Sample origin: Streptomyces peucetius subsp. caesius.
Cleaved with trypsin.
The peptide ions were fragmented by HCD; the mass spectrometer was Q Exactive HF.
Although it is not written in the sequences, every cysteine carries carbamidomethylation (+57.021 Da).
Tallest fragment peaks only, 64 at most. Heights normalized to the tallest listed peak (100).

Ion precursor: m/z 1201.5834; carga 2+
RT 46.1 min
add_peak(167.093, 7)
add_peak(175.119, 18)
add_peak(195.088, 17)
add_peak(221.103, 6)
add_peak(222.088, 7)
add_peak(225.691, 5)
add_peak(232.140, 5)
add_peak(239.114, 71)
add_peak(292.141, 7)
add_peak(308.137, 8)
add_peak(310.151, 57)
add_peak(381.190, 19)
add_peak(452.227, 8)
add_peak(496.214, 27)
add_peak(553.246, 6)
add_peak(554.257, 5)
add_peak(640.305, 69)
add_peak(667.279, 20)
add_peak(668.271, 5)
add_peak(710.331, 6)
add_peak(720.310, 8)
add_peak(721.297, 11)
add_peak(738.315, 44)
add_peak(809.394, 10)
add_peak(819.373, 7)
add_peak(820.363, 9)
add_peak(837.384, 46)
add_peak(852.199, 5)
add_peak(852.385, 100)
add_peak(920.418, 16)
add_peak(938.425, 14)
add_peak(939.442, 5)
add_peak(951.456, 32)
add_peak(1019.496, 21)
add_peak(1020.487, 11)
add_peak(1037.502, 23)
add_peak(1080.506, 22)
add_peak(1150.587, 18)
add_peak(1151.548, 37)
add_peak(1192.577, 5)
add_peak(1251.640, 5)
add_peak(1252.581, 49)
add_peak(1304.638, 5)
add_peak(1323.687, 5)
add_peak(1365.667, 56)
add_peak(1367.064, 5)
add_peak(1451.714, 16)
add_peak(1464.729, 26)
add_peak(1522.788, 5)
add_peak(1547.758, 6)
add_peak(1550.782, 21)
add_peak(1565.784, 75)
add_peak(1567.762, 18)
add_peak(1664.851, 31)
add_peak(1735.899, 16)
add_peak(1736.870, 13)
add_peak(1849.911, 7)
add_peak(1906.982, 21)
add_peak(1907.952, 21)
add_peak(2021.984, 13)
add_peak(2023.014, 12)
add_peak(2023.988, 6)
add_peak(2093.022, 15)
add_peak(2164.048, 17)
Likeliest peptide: THAADGNAVTVLTAEVPDSTGYGR (very high)
Molecular formula: C101H160N30O38
Monoisotopic mass: 2401.1510 Da
Precursor error: +0.5 ppm
Explained intensity: 86%
From protein: Bifunctional protein GlmU (glmU, A0ABY6I6D9)
Position in protein: 125-148
Residues the ladder does not order: T1-H2, G6-N7, P17-D18, G21-Y22
Ion assignments:
175.119,y(1)
232.140,y(2)
452.227,y(4)
640.305,y(6)
852.385,y(8)
951.456,y(9)
1080.506,y(10)
1151.548,y(11)
1252.581,y(12)
1365.667,y(13)
1464.729,y(14)
1565.784,y(15)
1664.851,y(16)
1735.899,y(17)
2021.984,y(20)
2093.022,y(21)
2164.048,y(22)
239.114,b(2)
310.151,b(3)
381.190,b(4)
496.214,b(5)
667.279,b(7)
738.315,b(8)
837.384,b(9)
938.425,b(10)
1037.502,b(11)
1150.587,b(12)
1251.640,b(13)
1451.714,b(15)
1550.782,b(16)
1849.911,b(19)
1547.758,y(15)-H2O
221.103,b(2)-H2O
292.141,b(3)-H2O
720.310,b(8)-H2O
721.297,b(8)-NH3
819.373,b(9)-H2O
820.363,b(9)-NH3
920.418,b(10)-H2O
1019.496,b(11)-H2O
1020.487,b(11)-NH3
809.394,a(9)
1522.788,a(16)
1192.577,prec-H2O²⁺